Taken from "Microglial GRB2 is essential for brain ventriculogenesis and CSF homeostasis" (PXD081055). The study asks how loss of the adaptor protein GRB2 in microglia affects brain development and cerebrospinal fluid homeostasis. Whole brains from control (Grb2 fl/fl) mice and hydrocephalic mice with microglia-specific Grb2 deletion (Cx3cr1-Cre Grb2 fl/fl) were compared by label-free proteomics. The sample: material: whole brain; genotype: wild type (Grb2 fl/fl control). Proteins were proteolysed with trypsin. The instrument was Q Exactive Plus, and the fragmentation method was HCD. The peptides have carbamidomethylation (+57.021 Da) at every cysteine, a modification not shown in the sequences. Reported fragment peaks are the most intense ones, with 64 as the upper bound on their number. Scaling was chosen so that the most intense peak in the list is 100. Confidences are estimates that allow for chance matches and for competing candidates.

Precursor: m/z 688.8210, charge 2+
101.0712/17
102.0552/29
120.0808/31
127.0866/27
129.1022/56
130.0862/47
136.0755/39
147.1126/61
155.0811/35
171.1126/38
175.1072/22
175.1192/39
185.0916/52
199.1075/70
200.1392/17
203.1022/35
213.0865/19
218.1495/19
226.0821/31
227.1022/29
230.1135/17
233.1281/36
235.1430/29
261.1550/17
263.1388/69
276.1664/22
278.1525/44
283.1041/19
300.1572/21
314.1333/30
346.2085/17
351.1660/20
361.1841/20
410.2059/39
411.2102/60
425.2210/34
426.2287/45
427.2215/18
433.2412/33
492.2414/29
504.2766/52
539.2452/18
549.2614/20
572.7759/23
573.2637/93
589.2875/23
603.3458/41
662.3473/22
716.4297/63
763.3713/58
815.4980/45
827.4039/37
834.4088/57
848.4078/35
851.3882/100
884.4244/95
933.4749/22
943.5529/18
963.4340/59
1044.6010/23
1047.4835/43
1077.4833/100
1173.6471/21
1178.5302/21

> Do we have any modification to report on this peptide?
Modifications to report: none.

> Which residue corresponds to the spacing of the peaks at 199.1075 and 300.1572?
The separation is 101.0497, consistent with threonine (T) at residue mass 101.0477.

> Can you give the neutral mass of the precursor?
By the relation M = (m/z − 1.00728) × 2, M is 1375.627 Da.

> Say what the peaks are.
175.1192: y_1 | 276.1664: y_2 | 492.2414: y_4 | 851.3882: y_7 | 1077.4833: y_9 | 539.2452: y_9²⁺ | 1178.5302: y_10 | 199.1075: b_2 | 300.1572: b_3 | 171.1126: a_2 | 102.0552: immonium E | 120.0808: immonium F

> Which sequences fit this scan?
TPTPEPFDSETR
Confidence: 0.99
Other candidates: none in contention

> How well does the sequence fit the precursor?
Calculated m/z: 688.8201; error: +1.4 ppm.

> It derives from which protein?
Nuclear receptor-binding protein 2 (Nrbp2, Q91V36), residues 407 to 418.

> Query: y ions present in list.
y1, y2, y4, y7, y9 and y10.